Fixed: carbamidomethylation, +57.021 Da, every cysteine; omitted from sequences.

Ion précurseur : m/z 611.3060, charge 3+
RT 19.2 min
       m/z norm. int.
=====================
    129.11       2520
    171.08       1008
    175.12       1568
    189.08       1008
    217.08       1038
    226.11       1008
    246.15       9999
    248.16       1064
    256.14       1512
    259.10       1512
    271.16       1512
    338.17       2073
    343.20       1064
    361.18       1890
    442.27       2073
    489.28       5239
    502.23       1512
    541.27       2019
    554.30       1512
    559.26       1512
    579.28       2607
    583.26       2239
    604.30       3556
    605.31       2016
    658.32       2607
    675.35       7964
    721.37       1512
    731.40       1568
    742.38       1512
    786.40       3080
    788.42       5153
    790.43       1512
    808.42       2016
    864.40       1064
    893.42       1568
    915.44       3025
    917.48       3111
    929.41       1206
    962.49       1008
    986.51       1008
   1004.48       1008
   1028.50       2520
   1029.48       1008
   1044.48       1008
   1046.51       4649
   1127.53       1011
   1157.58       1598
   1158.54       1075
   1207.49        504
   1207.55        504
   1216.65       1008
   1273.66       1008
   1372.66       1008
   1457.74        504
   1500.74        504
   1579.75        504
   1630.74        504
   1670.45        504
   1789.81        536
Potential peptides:
1. SEDKVVQEELADKDAR [99%]
Modifications: none
Calculated monoisotopic mass: 1830.8959 Da
Error: +0.1 ppm
Intensity explained: 65%
Cleavages seen: 10 of 15
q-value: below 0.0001
Residues whose order the peaks leave open: S1-E2, D3-V5, V6-Q7, A15-R16
Labelled peaks:
| m/z | ion |
|---|---|
| 246.15 | y(2) |
| 361.18 | y(3) |
| 489.28 | y(4) |
| 604.30 | y(5) |
| 675.35 | y(6) |
| 338.17 | y(6)++ |
| 788.42 | y(7) |
| 917.48 | y(8) |
| 1046.51 | y(9) |
| 1273.66 | y(11) |
| 808.42 | y(14)++ |
| 217.08 | b(2) |
| 559.26 | b(5) |
| 786.40 | b(7) |
| 915.44 | b(8) |
| 1044.48 | b(9) |
| 1157.58 | b(10) |
| 579.28 | b(10)++ |
| 658.32 | y(6)-NH3 |
| 1028.50 | y(9)-H2O |
| 1029.48 | y(9)-NH3 |
| 742.38 | y(13)-NH3++ |
| 541.27 | b(5)-H2O |
| 605.31 | prec-H2O+++ |
| 343.20 | int(DKV) |

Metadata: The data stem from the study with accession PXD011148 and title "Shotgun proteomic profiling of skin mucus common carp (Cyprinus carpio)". Organism: Cyprinus carpio. Cleaved with trypsin. Tandem mass spectra were obtained on TripleTOF 5600.